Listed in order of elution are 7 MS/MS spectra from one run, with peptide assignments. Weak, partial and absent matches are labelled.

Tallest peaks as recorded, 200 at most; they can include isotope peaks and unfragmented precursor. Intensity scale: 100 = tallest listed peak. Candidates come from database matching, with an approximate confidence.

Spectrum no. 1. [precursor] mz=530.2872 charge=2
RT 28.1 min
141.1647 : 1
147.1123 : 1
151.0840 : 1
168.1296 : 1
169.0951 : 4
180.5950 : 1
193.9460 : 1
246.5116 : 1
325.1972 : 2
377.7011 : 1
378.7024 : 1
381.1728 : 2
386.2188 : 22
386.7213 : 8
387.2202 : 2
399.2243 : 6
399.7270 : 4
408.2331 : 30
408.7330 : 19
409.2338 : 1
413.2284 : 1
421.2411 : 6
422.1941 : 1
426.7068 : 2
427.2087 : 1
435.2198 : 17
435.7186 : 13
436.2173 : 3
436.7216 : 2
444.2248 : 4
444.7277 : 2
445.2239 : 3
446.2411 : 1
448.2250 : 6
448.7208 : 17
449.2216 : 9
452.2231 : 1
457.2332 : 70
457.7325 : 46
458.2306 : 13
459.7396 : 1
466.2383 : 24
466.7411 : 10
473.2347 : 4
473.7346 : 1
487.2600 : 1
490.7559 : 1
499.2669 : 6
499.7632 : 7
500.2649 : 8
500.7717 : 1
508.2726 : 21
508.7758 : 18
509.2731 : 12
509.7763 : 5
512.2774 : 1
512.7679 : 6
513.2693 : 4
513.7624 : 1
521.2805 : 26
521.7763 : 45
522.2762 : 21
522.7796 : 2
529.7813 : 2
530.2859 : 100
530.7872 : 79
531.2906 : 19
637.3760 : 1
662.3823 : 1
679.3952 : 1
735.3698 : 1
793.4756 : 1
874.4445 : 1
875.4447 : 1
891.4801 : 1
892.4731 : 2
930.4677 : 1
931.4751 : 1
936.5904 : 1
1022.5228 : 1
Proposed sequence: APRPTRPDK + a sodium ion in place of a proton (+21.982 Da) (site open)
Estimated probability: 0.90
Explained peaks: [(147.1123, "y1"), (381.1728, "y3"), (735.3698, "y6"), (891.4801, "y7"), (446.2411, "y7^2"), (169.0951, "b2"), (325.1972, "b3"), (679.3952, "b6"), (457.2332, "b8^2"), (874.4445, "y7-17"), (151.0840, "b2-18"), (448.2250, "b8-18^2"), (448.7208, "b8-17^2"), (521.2805, "precursor-18^2"), (521.7763, "precursor-17^2"), (530.2859, "precursor^2"), (449.2216, "b8-17^2+i"), (457.7325, "b8^2+i"), (458.2306, "b8^2+2i"), (522.2762, "precursor-17^2+i"), (522.7796, "precursor-17^2+2i"), (530.7872, "precursor^2+i"), (531.2906, "precursor^2+2i")]

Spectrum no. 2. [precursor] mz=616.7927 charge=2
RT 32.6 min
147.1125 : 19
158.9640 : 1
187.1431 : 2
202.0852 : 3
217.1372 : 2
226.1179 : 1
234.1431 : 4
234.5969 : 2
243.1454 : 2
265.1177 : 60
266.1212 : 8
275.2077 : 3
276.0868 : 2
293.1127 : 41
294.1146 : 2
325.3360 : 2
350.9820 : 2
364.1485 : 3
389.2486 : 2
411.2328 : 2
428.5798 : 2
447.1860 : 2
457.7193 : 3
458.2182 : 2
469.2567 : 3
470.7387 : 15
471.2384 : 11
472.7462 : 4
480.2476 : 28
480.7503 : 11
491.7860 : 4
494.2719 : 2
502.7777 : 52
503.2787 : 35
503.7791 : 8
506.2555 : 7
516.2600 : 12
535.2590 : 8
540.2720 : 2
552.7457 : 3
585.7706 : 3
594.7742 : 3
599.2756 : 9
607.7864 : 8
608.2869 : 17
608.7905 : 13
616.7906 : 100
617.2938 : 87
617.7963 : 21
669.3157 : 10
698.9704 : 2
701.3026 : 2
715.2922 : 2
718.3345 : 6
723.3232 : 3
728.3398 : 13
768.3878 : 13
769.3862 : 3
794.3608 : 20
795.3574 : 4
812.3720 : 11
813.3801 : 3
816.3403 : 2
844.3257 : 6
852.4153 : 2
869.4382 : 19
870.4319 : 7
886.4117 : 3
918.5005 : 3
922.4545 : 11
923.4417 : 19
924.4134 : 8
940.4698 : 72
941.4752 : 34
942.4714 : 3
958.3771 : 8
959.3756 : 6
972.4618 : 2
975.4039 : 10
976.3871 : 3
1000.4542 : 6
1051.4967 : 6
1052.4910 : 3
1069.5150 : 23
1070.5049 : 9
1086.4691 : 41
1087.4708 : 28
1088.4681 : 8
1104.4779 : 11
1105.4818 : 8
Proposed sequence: YEATVEENKK and a sodium ion in place of a proton (+21.982 Da), position not fixed by the fragments
Estimated probability: 0.90
Protein's organism: Rattus norvegicus
Explained peaks: [(147.1125, "y1"), (275.2077, "y2"), (389.2486, "y3"), (540.2720, "y4"), (669.3157, "y5"), (768.3878, "y6"), (869.4382, "y7"), (940.4698, "y8"), (470.7387, "y8^2"), (1069.5150, "y9"), (535.2590, "y9^2"), (293.1127, "b2"), (364.1485, "b3"), (844.3257, "b7"), (958.3771, "b8"), (1086.4691, "b9"), (852.4153, "y7-17"), (922.4545, "y8-18"), (923.4417, "y8-17"), (1051.4967, "y9-18"), (447.1860, "b4-18"), (265.1177, "a2"), (816.3403, "a7"), (607.7864, "precursor-18^2"), (616.7906, "precursor^2"), (243.1454, "internal NK"), (266.1212, "a2+i"), (294.1146, "b2+i"), (471.2384, "y8^2+i"), (617.2938, "precursor^2+i"), (617.7963, "precursor^2+2i"), (769.3862, "y6+i"), (941.4752, "y8+i"), (942.4714, "y8+2i"), (959.3756, "b8+i"), (1052.4910, "y9-18+i"), (1087.4708, "b9+i"), (1088.4681, "b9+2i")]

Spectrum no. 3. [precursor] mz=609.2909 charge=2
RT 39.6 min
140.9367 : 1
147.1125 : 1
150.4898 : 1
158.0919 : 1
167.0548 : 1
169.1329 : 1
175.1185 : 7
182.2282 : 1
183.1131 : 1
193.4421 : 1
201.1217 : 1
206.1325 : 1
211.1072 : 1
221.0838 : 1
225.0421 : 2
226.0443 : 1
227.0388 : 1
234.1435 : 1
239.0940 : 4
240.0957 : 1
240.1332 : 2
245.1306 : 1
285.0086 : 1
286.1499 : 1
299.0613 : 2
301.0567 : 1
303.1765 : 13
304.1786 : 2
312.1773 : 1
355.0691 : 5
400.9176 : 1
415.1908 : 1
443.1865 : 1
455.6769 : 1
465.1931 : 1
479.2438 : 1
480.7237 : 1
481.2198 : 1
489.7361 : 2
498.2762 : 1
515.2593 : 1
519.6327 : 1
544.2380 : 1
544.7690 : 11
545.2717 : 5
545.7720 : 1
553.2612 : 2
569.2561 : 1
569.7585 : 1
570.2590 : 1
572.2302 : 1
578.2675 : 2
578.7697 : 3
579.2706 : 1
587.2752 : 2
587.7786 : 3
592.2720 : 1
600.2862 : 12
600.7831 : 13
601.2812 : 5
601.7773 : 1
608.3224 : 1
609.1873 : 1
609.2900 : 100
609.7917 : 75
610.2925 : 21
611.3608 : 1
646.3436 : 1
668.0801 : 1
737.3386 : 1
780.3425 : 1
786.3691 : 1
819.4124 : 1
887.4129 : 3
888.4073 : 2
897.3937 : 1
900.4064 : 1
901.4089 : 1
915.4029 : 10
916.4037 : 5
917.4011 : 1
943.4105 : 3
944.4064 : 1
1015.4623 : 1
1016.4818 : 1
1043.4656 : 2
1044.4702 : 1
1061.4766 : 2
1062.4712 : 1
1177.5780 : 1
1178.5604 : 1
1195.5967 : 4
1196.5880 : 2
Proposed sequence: unknown

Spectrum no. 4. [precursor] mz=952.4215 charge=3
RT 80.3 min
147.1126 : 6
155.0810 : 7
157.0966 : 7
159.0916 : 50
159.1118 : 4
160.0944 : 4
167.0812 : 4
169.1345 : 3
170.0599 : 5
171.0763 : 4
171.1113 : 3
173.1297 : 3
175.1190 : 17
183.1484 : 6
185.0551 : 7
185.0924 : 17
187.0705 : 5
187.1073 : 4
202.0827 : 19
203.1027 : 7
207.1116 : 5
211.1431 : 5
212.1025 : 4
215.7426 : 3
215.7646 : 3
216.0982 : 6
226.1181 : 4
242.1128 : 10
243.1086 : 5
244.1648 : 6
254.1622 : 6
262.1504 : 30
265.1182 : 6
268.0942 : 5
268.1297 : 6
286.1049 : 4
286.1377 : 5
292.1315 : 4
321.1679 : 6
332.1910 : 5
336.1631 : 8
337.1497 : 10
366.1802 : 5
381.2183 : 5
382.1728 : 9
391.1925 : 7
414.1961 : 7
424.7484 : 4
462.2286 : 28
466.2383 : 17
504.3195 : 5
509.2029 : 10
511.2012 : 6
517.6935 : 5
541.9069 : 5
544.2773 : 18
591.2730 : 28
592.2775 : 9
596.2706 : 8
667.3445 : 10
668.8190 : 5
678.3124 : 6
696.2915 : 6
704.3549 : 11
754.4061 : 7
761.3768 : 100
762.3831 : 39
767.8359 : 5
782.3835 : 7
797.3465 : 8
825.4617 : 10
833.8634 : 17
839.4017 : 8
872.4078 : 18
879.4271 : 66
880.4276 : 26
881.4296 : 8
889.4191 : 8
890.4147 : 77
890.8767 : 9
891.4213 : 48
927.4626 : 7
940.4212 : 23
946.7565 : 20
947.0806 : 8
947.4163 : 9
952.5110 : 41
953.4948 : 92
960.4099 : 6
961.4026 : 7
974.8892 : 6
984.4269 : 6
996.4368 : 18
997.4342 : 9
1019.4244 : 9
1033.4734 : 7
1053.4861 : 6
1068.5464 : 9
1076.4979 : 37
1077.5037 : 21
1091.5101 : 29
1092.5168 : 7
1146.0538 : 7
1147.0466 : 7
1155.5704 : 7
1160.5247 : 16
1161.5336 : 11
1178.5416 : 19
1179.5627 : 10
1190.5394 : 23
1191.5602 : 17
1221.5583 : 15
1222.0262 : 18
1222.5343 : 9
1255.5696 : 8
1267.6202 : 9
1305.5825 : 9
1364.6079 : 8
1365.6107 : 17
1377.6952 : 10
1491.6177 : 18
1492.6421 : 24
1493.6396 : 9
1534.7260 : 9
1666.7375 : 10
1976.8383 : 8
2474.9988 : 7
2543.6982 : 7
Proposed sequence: PSTQPRPDPDSWGEDNWEGLEAESR
Estimated probability: 0.99
Calculated mass: 2854.2430 Da | Precursor mass error: -0.1 ppm | Protein's organism: Rattus norvegicus
Explained peaks: [(175.1190, "y1"), (262.1504, "y2"), (391.1925, "y3"), (462.2286, "y4"), (591.2730, "y5"), (704.3549, "y6"), (761.3768, "y7"), (890.4147, "y8"), (1076.4979, "y9"), (1190.5394, "y10"), (1305.5825, "y11"), (1491.6177, "y13"), (1976.8383, "y17"), (185.0924, "b2"), (286.1377, "b3"), (414.1961, "b4"), (667.3445, "b6"), (879.4271, "b8"), (1091.5101, "b10"), (1178.5416, "b11"), (1364.6079, "b12"), (872.4078, "y8-18"), (167.0812, "b2-18"), (268.1297, "b3-18"), (1160.5247, "b11-18"), (974.8892, "b17-17^2"), (157.0966, "a2"), (946.7565, "precursor-17^3"), (171.1113, "internal GL"), (187.0705, "internal GE"), (226.1181, "internal QP"), (254.1622, "internal PR"), (466.2383, "internal PRPD"), (159.0916, "imm(W)"), (160.0944, "imm(W)+i"), (592.2775, "y5+i"), (762.3831, "y7+i"), (880.4276, "b8+i"), (881.4296, "b8+2i"), (891.4213, "y8+i"), (1077.5037, "y9+i"), (1092.5168, "b10+i"), (1161.5336, "b11-18+i")]

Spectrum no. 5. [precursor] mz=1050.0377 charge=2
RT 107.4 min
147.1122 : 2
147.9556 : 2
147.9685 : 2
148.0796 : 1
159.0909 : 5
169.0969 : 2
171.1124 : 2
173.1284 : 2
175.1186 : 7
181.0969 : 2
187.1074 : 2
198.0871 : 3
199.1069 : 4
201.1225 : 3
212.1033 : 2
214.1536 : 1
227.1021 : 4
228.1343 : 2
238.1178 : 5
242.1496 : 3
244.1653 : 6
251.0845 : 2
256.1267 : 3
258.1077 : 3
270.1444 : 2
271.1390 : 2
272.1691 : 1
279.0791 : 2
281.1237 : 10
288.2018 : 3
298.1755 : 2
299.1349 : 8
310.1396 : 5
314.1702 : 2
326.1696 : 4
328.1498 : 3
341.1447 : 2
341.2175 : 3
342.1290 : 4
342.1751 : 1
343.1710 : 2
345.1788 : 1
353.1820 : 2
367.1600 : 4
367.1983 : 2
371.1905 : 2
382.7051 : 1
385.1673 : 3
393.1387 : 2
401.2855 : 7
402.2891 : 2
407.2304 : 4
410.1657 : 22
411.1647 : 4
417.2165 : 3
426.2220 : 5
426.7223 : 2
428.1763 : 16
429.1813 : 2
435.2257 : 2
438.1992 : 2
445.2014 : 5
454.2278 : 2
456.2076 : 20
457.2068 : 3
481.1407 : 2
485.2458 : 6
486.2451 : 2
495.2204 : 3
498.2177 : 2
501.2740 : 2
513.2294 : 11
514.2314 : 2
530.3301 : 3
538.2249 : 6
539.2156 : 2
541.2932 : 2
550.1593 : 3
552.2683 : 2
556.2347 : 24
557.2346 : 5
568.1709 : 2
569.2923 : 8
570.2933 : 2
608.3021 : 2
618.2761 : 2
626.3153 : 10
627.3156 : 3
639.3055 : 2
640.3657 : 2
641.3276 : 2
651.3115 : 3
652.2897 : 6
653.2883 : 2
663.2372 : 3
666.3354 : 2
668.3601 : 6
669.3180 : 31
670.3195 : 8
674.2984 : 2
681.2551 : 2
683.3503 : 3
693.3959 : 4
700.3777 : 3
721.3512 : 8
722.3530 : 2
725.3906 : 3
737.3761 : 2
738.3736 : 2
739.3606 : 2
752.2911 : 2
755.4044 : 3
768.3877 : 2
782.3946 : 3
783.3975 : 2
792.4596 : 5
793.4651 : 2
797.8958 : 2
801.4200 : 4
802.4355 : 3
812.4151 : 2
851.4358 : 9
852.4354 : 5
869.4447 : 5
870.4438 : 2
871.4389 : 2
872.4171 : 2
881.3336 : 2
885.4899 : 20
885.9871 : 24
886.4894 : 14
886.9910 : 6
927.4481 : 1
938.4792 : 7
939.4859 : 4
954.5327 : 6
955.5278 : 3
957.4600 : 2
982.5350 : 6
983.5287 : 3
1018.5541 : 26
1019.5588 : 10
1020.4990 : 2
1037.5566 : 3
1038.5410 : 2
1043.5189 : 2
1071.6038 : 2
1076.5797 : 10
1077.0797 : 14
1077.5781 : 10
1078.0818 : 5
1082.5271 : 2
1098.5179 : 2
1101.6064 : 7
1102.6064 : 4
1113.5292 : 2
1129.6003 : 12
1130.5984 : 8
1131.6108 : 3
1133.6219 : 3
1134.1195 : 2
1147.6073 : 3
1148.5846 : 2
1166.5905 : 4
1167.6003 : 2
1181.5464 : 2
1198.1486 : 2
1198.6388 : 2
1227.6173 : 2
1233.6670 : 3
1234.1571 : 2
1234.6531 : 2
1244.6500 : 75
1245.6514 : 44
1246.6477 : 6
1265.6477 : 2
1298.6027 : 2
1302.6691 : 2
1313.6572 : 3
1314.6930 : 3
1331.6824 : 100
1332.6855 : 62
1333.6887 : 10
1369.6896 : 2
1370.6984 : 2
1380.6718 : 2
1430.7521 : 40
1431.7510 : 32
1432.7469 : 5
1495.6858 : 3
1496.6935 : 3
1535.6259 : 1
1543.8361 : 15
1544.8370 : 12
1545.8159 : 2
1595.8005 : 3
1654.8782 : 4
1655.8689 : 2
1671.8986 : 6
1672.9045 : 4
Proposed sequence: (carb)-GPTEQLVSPEPEVYEILR
Estimated probability: 0.85
Calculated mass: 2098.0582 Da | Precursor mass error: +1.2 ppm | Protein's organism: Rattus norvegicus
Explained peaks: [(175.1186, "y1"), (288.2018, "y2"), (401.2855, "y3"), (530.3301, "y4"), (693.3959, "y5"), (792.4596, "y6"), (1018.5541, "y8"), (1147.6073, "y9"), (1244.6500, "y10"), (1331.6824, "y11"), (1430.7521, "y12"), (1543.8361, "y13"), (1671.8986, "y14"), (198.0871, "b2"), (299.1349, "b3"), (428.1763, "b4"), (556.2347, "b5"), (669.3180, "b6"), (768.3877, "b7"), (1227.6173, "y10-17"), (1654.8782, "y14-17"), (281.1237, "b3-18"), (410.1657, "b4-18"), (538.2249, "b5-18"), (651.3115, "b6-18"), (652.2897, "b6-17"), (271.1390, "a3"), (641.3276, "a6"), (169.0969, "internal VS-18"), (171.1124, "internal PT-28"), (181.0969, "internal PT-18"), (187.1074, "internal VS"), (199.1069, "internal PT"), (214.1536, "internal QL-28"), (227.1021, "internal PE"), (242.1496, "internal QL"), (258.1077, "internal EQ"), (310.1396, "internal PTE-18"), (326.1696, "internal PEV"), (328.1498, "internal PTE"), (341.2175, "internal QLV"), (353.1820, "internal EQL-18"), (371.1905, "internal EQL"), (456.2076, "internal PTEQ"), (552.2683, "internal PEPEV"), (569.2923, "internal PTEQL"), (618.2761, "internal PEVYE"), (668.3601, "internal PTEQLV"), (402.2891, "y3+i"), (429.1813, "b4+i"), (457.2068, "internal PTEQ+i"), (557.2346, "b5+i"), (570.2933, "internal PTEQL+i"), (653.2883, "b6-17+i"), (670.3195, "b6+i"), (793.4651, "y6+i"), (1019.5588, "y8+i"), (1245.6514, "y10+i"), (1246.6477, "y10+2i"), (1332.6855, "y11+i"), (1333.6887, "y11+2i"), (1431.7510, "y12+i"), (1432.7469, "y12+2i"), (1544.8370, "y13+i"), (1655.8689, "y14-17+i"), (1672.9045, "y14+i")]

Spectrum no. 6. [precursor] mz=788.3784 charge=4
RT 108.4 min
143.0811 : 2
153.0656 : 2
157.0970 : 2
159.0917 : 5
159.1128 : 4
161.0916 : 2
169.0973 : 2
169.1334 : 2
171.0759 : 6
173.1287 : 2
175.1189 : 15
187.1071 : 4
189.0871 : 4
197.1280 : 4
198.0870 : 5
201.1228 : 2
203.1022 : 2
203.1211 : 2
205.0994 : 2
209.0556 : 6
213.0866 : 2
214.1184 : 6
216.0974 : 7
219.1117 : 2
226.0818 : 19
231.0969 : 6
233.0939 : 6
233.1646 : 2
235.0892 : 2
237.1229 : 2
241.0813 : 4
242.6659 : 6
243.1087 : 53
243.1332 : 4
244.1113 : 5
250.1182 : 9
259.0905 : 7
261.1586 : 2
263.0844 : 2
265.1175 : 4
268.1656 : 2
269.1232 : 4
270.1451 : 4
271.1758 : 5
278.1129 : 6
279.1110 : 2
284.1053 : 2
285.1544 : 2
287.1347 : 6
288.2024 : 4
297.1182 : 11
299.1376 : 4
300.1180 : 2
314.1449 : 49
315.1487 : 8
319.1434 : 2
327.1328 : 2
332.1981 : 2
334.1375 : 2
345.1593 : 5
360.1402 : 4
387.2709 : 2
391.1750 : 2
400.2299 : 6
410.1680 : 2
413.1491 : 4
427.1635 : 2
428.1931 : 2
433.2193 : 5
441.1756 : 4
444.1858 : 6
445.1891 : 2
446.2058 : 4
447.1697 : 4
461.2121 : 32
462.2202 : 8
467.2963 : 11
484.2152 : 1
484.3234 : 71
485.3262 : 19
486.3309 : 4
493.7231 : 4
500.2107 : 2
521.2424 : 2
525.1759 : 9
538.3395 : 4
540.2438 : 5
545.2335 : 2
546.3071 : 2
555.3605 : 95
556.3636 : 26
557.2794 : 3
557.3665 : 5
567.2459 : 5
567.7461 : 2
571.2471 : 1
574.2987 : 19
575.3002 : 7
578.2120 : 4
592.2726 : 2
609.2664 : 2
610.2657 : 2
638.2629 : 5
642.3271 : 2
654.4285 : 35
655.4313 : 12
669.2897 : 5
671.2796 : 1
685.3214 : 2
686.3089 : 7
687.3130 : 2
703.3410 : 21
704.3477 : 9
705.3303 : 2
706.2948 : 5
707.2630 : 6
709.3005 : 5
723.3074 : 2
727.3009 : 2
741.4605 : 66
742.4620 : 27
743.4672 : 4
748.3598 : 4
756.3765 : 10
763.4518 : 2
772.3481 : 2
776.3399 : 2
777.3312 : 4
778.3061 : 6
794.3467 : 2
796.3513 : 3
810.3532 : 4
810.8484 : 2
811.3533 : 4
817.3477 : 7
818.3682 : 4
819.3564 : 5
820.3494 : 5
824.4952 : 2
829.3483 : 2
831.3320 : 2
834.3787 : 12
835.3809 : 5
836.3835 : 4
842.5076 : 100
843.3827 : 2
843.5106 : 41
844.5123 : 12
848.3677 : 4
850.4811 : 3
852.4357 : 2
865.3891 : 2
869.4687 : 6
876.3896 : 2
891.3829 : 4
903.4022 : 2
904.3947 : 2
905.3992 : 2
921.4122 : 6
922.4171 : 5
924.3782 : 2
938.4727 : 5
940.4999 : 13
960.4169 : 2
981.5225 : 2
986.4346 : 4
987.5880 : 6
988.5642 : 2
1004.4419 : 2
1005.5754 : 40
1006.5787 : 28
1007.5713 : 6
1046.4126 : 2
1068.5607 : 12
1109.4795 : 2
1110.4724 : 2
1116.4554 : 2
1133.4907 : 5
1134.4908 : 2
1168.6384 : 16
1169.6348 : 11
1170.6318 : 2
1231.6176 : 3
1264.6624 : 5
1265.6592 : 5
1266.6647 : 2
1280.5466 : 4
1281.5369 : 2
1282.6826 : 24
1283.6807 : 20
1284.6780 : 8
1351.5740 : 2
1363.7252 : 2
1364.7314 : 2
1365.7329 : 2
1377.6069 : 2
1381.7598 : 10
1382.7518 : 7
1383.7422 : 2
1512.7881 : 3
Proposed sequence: NQAFIEMSTEEAANTMVNYYTSVAPVLR as its M+1 isotope
Estimated probability: 0.98
Calculated mass: 3148.4845 Da | Protein's organism: Rattus norvegicus
Explained peaks: [(175.1189, "y1"), (288.2024, "y2"), (387.2709, "y3"), (484.3234, "y4"), (242.6659, "y4^2"), (555.3605, "y5"), (654.4285, "y6"), (741.4605, "y7"), (842.5076, "y8"), (1005.5754, "y9"), (1168.6384, "y10"), (1282.6826, "y11"), (1512.7881, "y13"), (243.1087, "b2"), (314.1449, "b3"), (461.2121, "b4"), (574.2987, "b5"), (703.3410, "b6"), (834.3787, "b7"), (921.4122, "b8"), (1280.5466, "b11"), (1351.5740, "b12"), (271.1758, "y2-17"), (467.2963, "y4-17"), (538.3395, "y5-17"), (824.4952, "y8-18"), (1264.6624, "y11-18"), (1265.6592, "y11-17"), (1363.7252, "y12-18"), (1364.7314, "y12-17"), (226.0818, "b2-17"), (297.1182, "b3-17"), (444.1858, "b4-17"), (686.3089, "b6-17"), (817.3477, "b7-17"), (903.4022, "b8-18"), (904.3947, "b8-17"), (1004.4419, "b9-18"), (1133.4907, "b10-18"), (433.2193, "a4"), (546.3071, "a5"), (143.0811, "internal AA"), (159.1128, "internal SV-28"), (161.0916, "internal ST-28"), (169.0973, "internal AP"), (169.1334, "internal PV-28"), (171.0759, "internal ST-18"), (187.1071, "internal SV"), (189.0871, "internal ST"), (197.1280, "internal PV"), (198.0870, "internal NT-18"), (203.1022, "internal TE-28"), (205.0994, "internal TM-28"), (213.0866, "internal TE-18"), (214.1184, "internal VN"), (216.0974, "internal NT"), (219.1117, "internal AF"), (231.0969, "internal TE"), (233.0939, "internal TM"), (233.1646, "internal FI-28"), (237.1229, "internal YT-28"), (241.0813, "internal EE-18"), (243.1332, "internal IE"), (250.1182, "internal NY-28"), (259.0905, "internal EE"), (261.1586, "internal FI"), (265.1175, "internal YT"), (268.1656, "internal VAP"), (269.1232, "internal ANT-18"), (278.1129, "internal NY"), (287.1347, "internal ANT"), (299.1376, "internal YY-28"), (327.1328, "internal YY"), (332.1981, "internal AFI"), (345.1593, "internal MVN"), (360.1402, "internal TEE"), (441.1756, "internal NYY"), (446.2058, "internal NTMV"), (447.1697, "internal STEE"), (521.2424, "internal FIEM"), (540.2438, "internal VNYY"), (244.1113, "b2+i"), (315.1487, "b3+i"), (445.1891, "b4-17+i"), (485.3262, "y4+i"), (486.3309, "y4+2i"), (556.3636, "y5+i"), (557.3665, "y5+2i"), (575.3002, "b5+i"), (655.4313, "y6+i"), (687.3130, "b6-17+i"), (704.3477, "b6+i"), (742.4620, "y7+i"), (743.4672, "y7+2i"), (835.3809, "b7+i"), (836.3835, "b7+2i"), (843.5106, "y8+i"), (844.5123, "y8+2i"), (905.3992, "b8-17+i"), (922.4171, "b8+i"), (1006.5787, "y9+i"), (1134.4908, "b10-18+i"), (1169.6348, "y10+i"), (1170.6318, "y10+2i"), (1266.6647, "y11-17+i"), (1283.6807, "y11+i"), (1284.6780, "y11+2i"), (1365.7329, "y12-17+i")]

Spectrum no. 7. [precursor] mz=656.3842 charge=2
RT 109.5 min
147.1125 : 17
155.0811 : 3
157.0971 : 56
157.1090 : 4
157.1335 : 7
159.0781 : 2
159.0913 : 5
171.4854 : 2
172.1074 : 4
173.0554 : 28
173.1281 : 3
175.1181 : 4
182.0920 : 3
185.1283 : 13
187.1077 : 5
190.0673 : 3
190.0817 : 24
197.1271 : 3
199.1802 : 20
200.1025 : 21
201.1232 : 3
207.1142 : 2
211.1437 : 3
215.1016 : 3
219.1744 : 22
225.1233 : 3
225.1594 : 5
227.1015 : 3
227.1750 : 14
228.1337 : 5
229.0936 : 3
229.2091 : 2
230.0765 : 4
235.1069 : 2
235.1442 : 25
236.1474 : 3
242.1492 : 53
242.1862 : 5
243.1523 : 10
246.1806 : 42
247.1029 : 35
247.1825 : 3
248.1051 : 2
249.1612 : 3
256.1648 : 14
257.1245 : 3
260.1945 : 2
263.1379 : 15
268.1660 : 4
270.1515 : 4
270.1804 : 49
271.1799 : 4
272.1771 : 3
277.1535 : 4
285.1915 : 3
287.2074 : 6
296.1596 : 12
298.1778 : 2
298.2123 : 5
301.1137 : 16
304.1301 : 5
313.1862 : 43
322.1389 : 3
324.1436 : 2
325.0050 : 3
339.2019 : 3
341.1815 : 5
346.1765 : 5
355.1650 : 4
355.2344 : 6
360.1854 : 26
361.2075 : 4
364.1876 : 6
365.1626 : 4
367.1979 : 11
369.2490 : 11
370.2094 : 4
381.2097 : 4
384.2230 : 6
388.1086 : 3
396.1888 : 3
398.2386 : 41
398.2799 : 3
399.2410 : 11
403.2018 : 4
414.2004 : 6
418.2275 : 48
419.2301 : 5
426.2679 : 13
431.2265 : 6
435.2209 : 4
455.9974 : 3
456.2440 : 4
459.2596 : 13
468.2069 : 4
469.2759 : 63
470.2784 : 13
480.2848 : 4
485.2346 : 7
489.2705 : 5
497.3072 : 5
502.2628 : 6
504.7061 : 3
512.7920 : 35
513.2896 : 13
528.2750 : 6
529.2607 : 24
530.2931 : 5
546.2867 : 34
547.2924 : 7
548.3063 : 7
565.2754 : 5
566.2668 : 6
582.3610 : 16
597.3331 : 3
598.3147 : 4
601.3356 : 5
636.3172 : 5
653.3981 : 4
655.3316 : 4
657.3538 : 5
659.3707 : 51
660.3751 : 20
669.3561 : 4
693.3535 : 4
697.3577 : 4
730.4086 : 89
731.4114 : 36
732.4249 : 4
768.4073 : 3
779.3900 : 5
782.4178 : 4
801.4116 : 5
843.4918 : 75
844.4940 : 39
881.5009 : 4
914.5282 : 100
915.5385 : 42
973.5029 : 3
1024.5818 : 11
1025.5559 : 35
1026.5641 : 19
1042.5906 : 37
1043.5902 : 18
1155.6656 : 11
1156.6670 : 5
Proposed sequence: (carb)-LIQALALQGDVK
Estimated probability: 0.90
Calculated mass: 1310.7558 Da | Precursor mass error: -1.5 ppm | Protein's organism: Rattus norvegicus
Explained peaks: [(147.1125, "y1"), (246.1806, "y2"), (361.2075, "y3"), (418.2275, "y4"), (546.2867, "y5"), (659.3707, "y6"), (730.4086, "y7"), (843.4918, "y8"), (914.5282, "y9"), (1042.5906, "y10"), (1155.6656, "y11"), (157.0971, "b1"), (270.1804, "b2"), (398.2386, "b3"), (469.2759, "b4"), (582.3610, "b5"), (653.3981, "b6"), (528.2750, "y5-18"), (529.2607, "y5-17"), (1024.5818, "y10-18"), (1025.5559, "y10-17"), (512.7920, "y10-18^2"), (381.2097, "b3-17"), (242.1862, "a2"), (157.1335, "internal AL-28"), (172.1074, "internal QA-28"), (173.0554, "internal GD"), (185.1283, "internal AL"), (187.1077, "internal DV-28"), (200.1025, "internal QA"), (215.1016, "internal DV"), (242.1492, "internal IQ"), (256.1648, "internal ALA"), (298.2123, "internal LAL"), (301.1137, "internal QGD"), (313.1862, "internal IQA"), (369.2490, "internal ALAL"), (370.2094, "internal ALQG"), (384.2230, "internal QALA"), (414.2004, "internal LQGD"), (426.2679, "internal IQAL"), (243.1523, "internal IQ+i"), (247.1825, "y2+i"), (399.2410, "b3+i"), (419.2301, "y4+i"), (470.2784, "b4+i"), (513.2896, "y10-18^2+i"), (547.2924, "y5+i"), (660.3751, "y6+i"), (731.4114, "y7+i"), (844.4940, "y8+i"), (915.5385, "y9+i"), (1026.5641, "y10-17+i"), (1043.5902, "y10+i"), (1156.6670, "y11+i")]

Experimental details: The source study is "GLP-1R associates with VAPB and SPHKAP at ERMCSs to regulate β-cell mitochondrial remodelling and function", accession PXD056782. The specimen is from Rattus norvegicus. Sample details: material: beta cell line (insulinoma cells); extract: anti-FLAG co-immunoprecipitate, on-bead tryptic digest. Digestion protease: trypsin. The measurements used Q Exactive as the mass spectrometer and HCD for fragmentation.